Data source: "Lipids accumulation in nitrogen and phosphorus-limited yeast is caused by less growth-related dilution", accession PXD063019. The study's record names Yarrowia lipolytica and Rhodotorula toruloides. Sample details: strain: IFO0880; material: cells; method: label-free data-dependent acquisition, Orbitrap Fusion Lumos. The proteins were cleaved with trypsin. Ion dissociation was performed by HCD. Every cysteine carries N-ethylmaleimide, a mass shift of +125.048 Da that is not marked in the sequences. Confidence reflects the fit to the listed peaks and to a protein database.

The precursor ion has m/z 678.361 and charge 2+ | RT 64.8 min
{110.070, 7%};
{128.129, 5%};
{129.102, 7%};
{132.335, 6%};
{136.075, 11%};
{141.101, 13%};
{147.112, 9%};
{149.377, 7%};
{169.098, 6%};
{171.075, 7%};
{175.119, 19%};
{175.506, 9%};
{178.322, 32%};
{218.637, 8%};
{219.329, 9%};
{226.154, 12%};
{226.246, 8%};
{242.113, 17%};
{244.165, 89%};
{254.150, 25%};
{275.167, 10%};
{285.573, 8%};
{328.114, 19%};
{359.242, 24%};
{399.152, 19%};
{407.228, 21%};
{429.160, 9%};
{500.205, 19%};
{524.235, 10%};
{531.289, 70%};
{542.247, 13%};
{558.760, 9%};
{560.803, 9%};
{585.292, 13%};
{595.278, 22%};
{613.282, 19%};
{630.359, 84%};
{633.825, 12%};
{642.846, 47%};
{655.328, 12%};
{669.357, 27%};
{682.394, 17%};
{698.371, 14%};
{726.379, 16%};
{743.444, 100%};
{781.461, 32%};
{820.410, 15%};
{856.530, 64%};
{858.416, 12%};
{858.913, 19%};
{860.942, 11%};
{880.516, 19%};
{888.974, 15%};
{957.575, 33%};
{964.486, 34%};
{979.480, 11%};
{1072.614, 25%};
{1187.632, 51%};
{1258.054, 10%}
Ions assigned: a2 at 141.101 | b2 at 169.098 | y1 at 175.119 | internal PDD at 328.114 | y3 at 359.242 | b4 at 399.152 | internal PDDT at 429.160 | b5 at 500.205 | y5 at 531.289 | internal PDDTL at 542.247 | a6 at 585.292 | b6-H2O at 595.278 | b6 at 613.282 | y6 at 630.359 | y12(2+) at 642.846 | internal PDDTLI at 655.328 | precursor-H2O(2+) at 669.357 | a7 at 698.371 | b7 at 726.379 | y7 at 743.444 | y8 at 856.530 | y9 at 957.575 | b10-H2O at 979.480 | y10 at 1072.614 | y11 at 1187.632
Hits:
  APDDTLIVGDALR - 99%
Modifications: none
Matched intensity: 59%
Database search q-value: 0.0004
Measured neutral mass: 1354.707 Da
Stretches of unproven order: G9-D10, A11-L12